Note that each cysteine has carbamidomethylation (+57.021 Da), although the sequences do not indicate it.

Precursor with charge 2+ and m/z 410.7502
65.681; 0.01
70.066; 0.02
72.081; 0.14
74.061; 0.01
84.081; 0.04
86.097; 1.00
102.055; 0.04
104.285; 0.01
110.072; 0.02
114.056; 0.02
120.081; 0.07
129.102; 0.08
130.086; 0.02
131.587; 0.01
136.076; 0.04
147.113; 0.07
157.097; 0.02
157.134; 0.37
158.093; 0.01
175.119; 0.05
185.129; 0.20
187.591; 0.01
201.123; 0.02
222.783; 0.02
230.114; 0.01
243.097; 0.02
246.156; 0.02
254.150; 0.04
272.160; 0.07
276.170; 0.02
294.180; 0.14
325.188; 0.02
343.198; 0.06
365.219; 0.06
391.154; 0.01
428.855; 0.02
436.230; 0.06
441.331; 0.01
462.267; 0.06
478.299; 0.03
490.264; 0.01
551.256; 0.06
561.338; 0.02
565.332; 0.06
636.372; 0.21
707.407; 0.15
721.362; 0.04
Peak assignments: 147.11 [y1]; 294.18 [y2]; 365.22 [y3]; 478.30 [y4]; 565.33 [y5]; 636.37 [y6]; 707.41 [y7]; 185.13 [b2]; 343.20 [b4]; 129.10 [y1-H2O]; 130.09 [y1-NH3]; 276.17 [y2-H2O]; 325.19 [b4-H2O]; 157.13 [a2]; 201.12 [internal-SL]; 230.11 [internal-AAS]; 254.15 [internal-ASL-H2O]; 272.16 [internal-ASL]; 84.08 [immonium K-NH3]; 86.10 [immonium L/I]; 120.08 [immonium F]
Rank 1: LAASLAFK, almost certain
Monoisotopic mass: 819.4854 Da | Mass error: +0.5 ppm | Intensity explained: 78% | Cleavages seen: 7 of 7 | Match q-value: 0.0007 | Protein match: Importin N-terminal domain-containing protein (BJF96_g6215, A0A2J8FCX7) | Residues: 56-63 | Measured neutral mass: 819.486 Da | Stretches of unproven order: none

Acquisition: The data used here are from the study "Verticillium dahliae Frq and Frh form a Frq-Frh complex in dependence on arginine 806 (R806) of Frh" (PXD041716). The material is from Verticillium dahliae JR2. Recorded for this sample: strain: JR2; material: mycelium; medium: simulated xylem medium; time: 2 days; extract: GFP pull-down eluate. Digestion was done with trypsin. The instrument was Q Exactive HF. Note that fragments of known charge are reported as if singly charged.